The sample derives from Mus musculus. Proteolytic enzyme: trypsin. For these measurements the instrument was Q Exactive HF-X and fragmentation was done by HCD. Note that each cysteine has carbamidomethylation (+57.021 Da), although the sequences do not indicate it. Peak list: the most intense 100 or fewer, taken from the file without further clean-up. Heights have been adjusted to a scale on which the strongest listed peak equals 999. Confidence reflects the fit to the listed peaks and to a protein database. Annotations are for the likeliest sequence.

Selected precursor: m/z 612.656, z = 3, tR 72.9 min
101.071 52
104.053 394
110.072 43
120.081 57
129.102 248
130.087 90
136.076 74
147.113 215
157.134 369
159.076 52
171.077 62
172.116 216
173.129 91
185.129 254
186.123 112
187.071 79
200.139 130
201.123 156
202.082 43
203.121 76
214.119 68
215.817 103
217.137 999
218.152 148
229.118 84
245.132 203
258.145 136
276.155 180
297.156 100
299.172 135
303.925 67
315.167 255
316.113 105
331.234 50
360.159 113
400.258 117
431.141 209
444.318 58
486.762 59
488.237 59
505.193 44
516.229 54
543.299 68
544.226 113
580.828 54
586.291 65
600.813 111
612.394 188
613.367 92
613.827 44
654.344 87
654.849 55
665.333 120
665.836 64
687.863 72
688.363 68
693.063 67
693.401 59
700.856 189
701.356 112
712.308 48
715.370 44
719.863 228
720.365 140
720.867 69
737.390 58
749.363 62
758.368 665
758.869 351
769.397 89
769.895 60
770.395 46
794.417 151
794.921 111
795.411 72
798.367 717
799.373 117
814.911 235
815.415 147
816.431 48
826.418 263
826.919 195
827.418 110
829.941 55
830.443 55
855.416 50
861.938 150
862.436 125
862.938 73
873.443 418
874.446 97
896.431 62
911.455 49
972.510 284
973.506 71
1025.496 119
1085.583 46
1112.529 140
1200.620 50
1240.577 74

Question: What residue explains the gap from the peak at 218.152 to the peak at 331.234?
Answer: The match is leucine or isoleucine (L/I): gap 113.082, residue mass 113.084.

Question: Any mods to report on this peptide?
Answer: Yes. On the peptide: oxidation on M6.

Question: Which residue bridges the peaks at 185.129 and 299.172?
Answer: Between the peaks lies a gap of 114.043, matching asparagine (N), for which the residue mass is 114.043.

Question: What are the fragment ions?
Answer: 147.113 -> y1; 218.152 -> y2; 331.234 -> y3; 444.318 -> y4; 580.828 -> y10^2; 654.344 -> y11^2; 719.863 -> y12^2; 769.397 -> y13^2; 826.418 -> y14^2; 861.938 -> y15^2; 185.129 -> b2; 299.172 -> b3; 129.102 -> y1-H2O; 130.087 -> y1-NH3; 200.139 -> y2-H2O; 201.123 -> y2-NH3; 687.863 -> y12-CH4SO^2; 794.417 -> y14-CH4SO^2; 829.941 -> y15-CH4SO^2; 157.134 -> a2; 101.071 -> immonium Q; 104.053 -> immonium M; 136.076 -> immonium Y; 654.849 -> y11^2 isotope; 688.363 -> y12-CH4SO^2 isotope; 720.365 -> y12^2 isotope; 720.867 -> y12^2 2nd isotope; 769.895 -> y13^2 isotope; 770.395 -> y13^2 2nd isotope; 794.921 -> y14-CH4SO^2 isotope; 826.919 -> y14^2 isotope; 827.418 -> y14^2 2nd isotope; 830.443 -> y15-CH4SO^2 isotope; 862.436 -> y15^2 isotope; 862.938 -> y15^2 2nd isotope

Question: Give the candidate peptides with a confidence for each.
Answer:
1) LANVMM(ox)GPYRQDLLAK (95%)
Looks chimeric with: ISNIPDEYFK/2 at m/z 613.31, with 315.167 -> b3; 586.291 -> y4; 798.367 -> y6; 911.455 -> y7; 1025.496 -> y8; 1112.529 -> y9